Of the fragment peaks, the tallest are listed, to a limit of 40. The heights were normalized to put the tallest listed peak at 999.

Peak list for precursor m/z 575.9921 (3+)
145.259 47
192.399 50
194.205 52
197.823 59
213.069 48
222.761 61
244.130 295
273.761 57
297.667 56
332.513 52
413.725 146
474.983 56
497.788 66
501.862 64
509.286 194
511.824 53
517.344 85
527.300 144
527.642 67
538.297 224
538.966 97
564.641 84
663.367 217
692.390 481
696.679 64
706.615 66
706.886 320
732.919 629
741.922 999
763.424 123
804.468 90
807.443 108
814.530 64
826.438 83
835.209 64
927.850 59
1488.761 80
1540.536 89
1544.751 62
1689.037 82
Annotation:
- b16++, 741.92
- b16-H2O++, 732.92
- b15++, 692.39
- y15++, 706.89
- y2, 244.13
- y17+++, 538.30
- y14++, 663.37
- y16+++, 509.29
- y9++, 413.73
- y16++, 763.42
- y9, 826.44
Peptide call: LSISGKRSAPGGGSKVPQ - high
Mods: none
Calculated mass: 1724.9533 Da
Precursor error: +0.7 ppm
Intensity explained: 65%
Cleavages seen: 7 of 17
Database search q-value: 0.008
Species: Homo sapiens

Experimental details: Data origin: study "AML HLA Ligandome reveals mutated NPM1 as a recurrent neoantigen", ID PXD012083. Taxonomy: Homo sapiens. Cell lysis, HLA class I capture with W6/32 or HLA-DR capture with L243 on Protein A Sepharose, acetic acid elution, MWCO filtration, C18 StageTip desalting; nanoLC-MS/MS on in-house C18 columns, Orbitrap Elite (patients) or Fusion Lumos (cell lines). Conditions of this sample: material: peripheral blood mononuclear cells; clinical group: acute myeloid leukemia; extract: HLA-bound peptides (immunoprecipitation). The peptides were analyzed without enzymatic digestion. Fragmented by CID.